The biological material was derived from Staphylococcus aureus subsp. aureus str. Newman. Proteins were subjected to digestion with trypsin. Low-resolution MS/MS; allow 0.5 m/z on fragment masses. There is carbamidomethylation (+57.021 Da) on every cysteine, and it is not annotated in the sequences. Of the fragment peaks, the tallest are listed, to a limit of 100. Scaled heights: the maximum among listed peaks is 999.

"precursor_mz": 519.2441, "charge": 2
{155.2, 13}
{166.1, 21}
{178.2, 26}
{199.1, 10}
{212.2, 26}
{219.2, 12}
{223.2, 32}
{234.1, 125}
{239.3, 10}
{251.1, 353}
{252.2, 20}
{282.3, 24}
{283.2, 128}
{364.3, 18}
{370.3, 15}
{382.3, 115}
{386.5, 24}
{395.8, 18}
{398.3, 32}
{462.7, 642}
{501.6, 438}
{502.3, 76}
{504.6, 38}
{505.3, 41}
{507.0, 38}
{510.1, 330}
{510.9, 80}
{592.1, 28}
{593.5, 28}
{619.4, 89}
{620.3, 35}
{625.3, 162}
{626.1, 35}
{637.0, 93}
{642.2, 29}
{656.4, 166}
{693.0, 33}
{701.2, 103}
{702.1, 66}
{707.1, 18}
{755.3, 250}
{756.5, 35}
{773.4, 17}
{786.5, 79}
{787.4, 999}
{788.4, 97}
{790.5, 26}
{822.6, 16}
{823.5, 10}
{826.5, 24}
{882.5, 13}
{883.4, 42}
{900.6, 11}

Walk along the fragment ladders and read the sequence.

The neutral mass calculated from the precursor m/z 519.2441 and charge 2+ is 1036.474 Da.

y-ion ladder, read starting at the C-terminus, from H2O plus a proton (19.018):
y ion 155.2: +136.2 = an unassigned stretch
y ion 212.2: +57.0 = G
y ion 283.2: +71.0 = A
y ion 398.3: +115.1 = D
y ion 656.4: +258.1 = perhaps E + E
y ion 787.4: +131.0 = M
End of the y ladder to MH+: 250.1 = perhaps H + L/I, or S + Y (order unknown)

b ions: N-terminus first, starting mass one proton (1.007):
b2 251.1: +250.1 = perhaps H + L/I, or S + Y (order unknown)
b3 382.3: +131.2 = M
b ion 755.3: +373.0 = an unassigned stretch
b ion 826.5: +71.2 = A
b ion 883.4: +56.9 = G
From the final b ion to the whole peptide (MH+ minus water): 136.1 = an unassigned stretch

That gives <gap 250.1>M<gap 258.1>DAG<gap 136.2>; these steps do not settle the rest.

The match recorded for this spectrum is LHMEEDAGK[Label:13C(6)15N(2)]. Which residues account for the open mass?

- LH: calculated 250.143, observed 250.1
- EE: calculated 258.085, observed 258.1
- K[Label:13C(6)15N(2)]: calculated 136.109, observed 136.2
Calculated mass 1036.474 Da; observed 1036.474 Da.

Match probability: 99%
Assigned peaks: y1 at 155.2; y2 at 212.2; a2 at 223.2; b2 at 251.1; y3 at 283.2; b3 at 382.3; y4 at 398.3; y8^2+ at 462.7; p-H2O^2+ at 510.1; y6 at 656.4; b6 at 755.3; y7 at 787.4; y7 isotope at 788.4; b7 at 826.5; b8 at 883.4